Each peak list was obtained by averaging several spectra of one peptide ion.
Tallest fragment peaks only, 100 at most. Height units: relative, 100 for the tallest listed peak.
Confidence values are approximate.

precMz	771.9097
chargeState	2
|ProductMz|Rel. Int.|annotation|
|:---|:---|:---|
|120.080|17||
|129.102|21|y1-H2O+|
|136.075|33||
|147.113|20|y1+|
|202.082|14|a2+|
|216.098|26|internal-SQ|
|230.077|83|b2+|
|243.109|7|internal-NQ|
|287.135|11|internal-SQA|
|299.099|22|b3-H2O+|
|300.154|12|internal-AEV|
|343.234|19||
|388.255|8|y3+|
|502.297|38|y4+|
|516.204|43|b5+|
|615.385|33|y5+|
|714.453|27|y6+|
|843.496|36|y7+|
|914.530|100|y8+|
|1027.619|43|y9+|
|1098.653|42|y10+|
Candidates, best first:
  NDSQAIAEVLNQLK - 0.99
Calculated mass: 1541.8049 Da | Backbone bonds with an ion: 10 of 13 | Species: Homo sapiens

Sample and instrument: Sampled organism(s): Homo sapiens. Frag. method: HCD.